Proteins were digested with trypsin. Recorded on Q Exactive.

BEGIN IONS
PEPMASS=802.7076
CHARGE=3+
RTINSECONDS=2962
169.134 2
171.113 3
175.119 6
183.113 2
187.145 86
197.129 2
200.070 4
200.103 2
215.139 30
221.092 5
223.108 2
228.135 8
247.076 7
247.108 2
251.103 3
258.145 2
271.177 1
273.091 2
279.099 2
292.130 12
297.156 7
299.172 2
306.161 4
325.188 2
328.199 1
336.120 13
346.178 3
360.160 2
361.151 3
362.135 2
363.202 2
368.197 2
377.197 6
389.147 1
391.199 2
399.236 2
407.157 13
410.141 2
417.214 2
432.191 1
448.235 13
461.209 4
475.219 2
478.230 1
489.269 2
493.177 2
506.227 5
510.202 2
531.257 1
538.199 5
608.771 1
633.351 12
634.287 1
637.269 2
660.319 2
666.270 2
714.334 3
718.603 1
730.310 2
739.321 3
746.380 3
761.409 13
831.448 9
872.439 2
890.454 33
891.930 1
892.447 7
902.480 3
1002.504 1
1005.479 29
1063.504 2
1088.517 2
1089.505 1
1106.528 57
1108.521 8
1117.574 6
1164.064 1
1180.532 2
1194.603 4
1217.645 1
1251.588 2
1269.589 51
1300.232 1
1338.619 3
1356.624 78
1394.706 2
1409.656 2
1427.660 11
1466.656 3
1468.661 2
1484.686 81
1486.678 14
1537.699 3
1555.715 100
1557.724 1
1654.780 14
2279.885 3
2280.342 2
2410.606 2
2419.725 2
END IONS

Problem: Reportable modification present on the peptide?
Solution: Yes. Present: carbamidomethylation on K18.

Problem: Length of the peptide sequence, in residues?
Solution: It contains 22 residues.

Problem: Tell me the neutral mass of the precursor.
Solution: Result 2405.101 Da; calc: (m/z − 1.00728) × 3.

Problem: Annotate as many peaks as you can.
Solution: int(AV) (171.113); y1 (175.119); a2 (187.145); b2-H2O (197.129); int(AGA) (200.103); b2 (215.139); int(YG) (221.092); int(SY-CO) (223.108); int(GAV) (228.135); int(MD) (247.076); int(SY) (251.103); int(DY) (279.099); int(YGA) (292.130); int(GAVA) (299.172); y2 (306.161); int(K(cam)AA) (328.199); int(DYG) (336.120); b3 (346.178); int(IMD) (360.160); y3 (377.197); int(YGAV) (391.199); int(DYGA) (407.157); int(MDY) (410.141); y4 (448.235); b4 (461.209); y5 (633.351); y12++ (714.334); y6 (761.409); y7-H2O (872.439); y7 (890.454); y17++ (891.930); y8 (1005.479); y9-H2O (1088.517); y9-NH3 (1089.505); y9 (1106.528); y10-H2O (1251.588); y10 (1269.589); y11-H2O (1338.619); y11 (1356.624); y12-H2O (1409.656); y12 (1427.660); y13 (1484.686); y14-H2O (1537.699); y14 (1555.715); y15 (1654.780)

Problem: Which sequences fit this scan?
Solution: TIMDYGAVAGASYTDEQK(cam)AAMR (90%)

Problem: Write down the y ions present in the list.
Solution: y1, y2, y3, y4, y5, y6, y7, y8, y9, y10, y11, y12, y13, y14, y15 and y17.

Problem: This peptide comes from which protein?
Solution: Flagellar filament outer layer protein (flaA, A0A0B7GZY3, Treponema phagedenis), residues 50 to 71.

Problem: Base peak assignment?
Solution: Assignment for m/z 1555.715: y14, i.e. the last 14 residues (AGASYTDEQKAAMR), charge 1+.